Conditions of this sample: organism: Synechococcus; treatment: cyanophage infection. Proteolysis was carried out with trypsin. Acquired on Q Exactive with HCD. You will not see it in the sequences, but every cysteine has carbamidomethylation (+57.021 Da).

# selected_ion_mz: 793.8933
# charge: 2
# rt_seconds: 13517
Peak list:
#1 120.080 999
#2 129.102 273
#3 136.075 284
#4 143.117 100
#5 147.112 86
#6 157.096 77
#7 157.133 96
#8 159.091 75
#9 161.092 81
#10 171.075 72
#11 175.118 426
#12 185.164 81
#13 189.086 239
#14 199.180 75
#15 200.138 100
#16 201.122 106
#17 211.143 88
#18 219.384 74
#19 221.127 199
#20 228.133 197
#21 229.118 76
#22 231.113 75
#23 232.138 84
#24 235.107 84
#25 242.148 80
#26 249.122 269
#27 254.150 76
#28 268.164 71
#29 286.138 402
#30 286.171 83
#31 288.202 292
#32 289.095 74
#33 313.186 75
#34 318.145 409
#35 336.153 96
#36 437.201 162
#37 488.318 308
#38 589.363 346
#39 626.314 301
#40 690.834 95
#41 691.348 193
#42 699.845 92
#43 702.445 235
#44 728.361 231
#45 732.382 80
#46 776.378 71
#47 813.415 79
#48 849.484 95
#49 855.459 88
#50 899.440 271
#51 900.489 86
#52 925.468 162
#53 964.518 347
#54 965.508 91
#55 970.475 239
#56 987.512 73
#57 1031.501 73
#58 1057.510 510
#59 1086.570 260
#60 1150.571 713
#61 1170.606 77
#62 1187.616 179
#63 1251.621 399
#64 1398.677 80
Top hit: TSFTGEDM[Oxidation]LTTVLR (0.99)
Formula: C67H111N17O25S
Mass error: +4.0 ppm
Cleavages seen: 10 of 13
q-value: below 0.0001
Precursor neutral mass: 1585.772 Da
Stretches of unproven order: T1-S2, G5-E6, T11-V12
Annotation: 120.080 is immonium F, 1150.571 is y10+, 175.118 is y1+, 318.145 is b3-H2O+, 1251.621 is y11+, 964.518 is y8+, 589.363 is y5+, 488.318 is y4+, 626.314 is y11++, 288.202 is y2+, 249.122 is internal-FT, 1086.570 is y10-CH4SO+, 189.086 is b2+, 702.445 is y6+, 221.127 is internal-FT-CO, 1187.616 is y11-CH4SO+, 437.201 is b4+, 201.122 is internal-TV, 336.153 is b3+, 849.484 is y7+, 690.834 is y12-H2O++, 699.845 is y12++, 235.107 is internal-SF, 161.092 is a2+, 1398.677 is y12+, 231.113 is internal-FT-H2O, 171.075 is b2-H2O+